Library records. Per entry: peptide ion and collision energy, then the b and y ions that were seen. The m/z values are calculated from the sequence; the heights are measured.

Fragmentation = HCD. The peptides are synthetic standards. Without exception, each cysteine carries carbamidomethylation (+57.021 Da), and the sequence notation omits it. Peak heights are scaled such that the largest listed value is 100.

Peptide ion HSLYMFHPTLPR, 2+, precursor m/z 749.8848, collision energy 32
175.119	9	y1
225.098	93	b2
272.172	21	y2
338.182	27	b3
360.711	3	y6++
385.256	6	y3
434.245	2	y7++
486.303	4	y4
499.766	3	y8++
501.246	20	b4
581.297	10	y9++
583.356	100	y5
632.286	13	b5
637.839	7	y10++
681.355	20	y11++
720.415	52	y6
779.354	17	b6
867.484	50	y7
916.413	15	b7
998.524	52	y8
1161.587	65	y9
1227.598	4	b10
1274.671	59	y10
1361.703	45	y11

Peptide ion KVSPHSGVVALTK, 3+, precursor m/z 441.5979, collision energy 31
147.113	100	y1
228.171	3	b2
248.160	30	y2
275.161	10	b5++
347.188	8	b7++
361.245	10	y3
396.722	15	b8++
412.255	3	b4
432.282	10	y4
446.256	10	b9++
456.269	33	y9++
481.775	11	b10++
504.795	20	y10++
531.350	15	y5
548.311	11	y11++
549.314	5	b5
588.840	10	b12++
597.846	8	y12++
687.440	13	y7
774.472	26	y8
792.436	3	b8
962.542	11	b10

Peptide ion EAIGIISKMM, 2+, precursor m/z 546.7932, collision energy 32
150.058	30	y1
201.087	100	b2
281.099	14	y2
314.171	28	b3
409.194	46	y3
484.277	8	b5
496.226	80	y4
609.310	90	y5
684.393	34	b7
722.394	17	y6
779.415	93	y7
892.499	14	y8

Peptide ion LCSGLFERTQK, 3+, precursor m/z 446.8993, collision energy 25
147.113	4	y1
274.122	13	b2
404.719	3	y6++
418.175	2	b4
461.261	3	y7++
489.772	8	y8++
532.320	2	y4
533.288	100	y9++
613.303	97	y10++
661.363	4	y5
808.431	7	y6
921.515	1	y7
978.537	2	y8

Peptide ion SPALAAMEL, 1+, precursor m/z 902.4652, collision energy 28
185.092	5	b2
256.129	47	b3
261.145	5	y2
369.213	41	b4
392.185	6	y3
440.250	70	b5
511.287	100	b6
534.259	5	y5
642.328	37	b7
647.343	3	y6
771.371	38	b8

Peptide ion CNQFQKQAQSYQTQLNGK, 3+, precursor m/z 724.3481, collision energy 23
147.113	3	y1
204.134	29	y2
275.081	35	b2
318.177	32	y3
394.717	10	y7++
403.139	37	b3
403.684	3	b6++
431.261	25	y4
467.714	26	b7++
476.248	19	y8++
503.232	41	b8++
519.764	10	y9++
550.208	25	b4
559.320	24	y5
567.261	65	b9++
583.794	20	y10++
610.777	58	b10++
619.312	12	y11++
660.367	80	y6
678.266	38	b5
692.309	24	b11++
747.389	38	y13++
756.338	39	b12++
788.426	78	y7
806.361	11	b6
806.862	16	b13++
811.418	33	y14++
870.892	17	b14++
884.952	59	y15++
927.434	18	b15++
934.420	18	b7
948.982	41	y16++
951.489	52	y8
984.455	13	b16++
1005.457	28	b8
1006.003	7	y17++
1012.966	3	b17++
1038.521	100	y9
1133.516	18	b9
1166.580	31	y10
1220.548	9	b10
1237.617	9	y11
1383.611	5	b11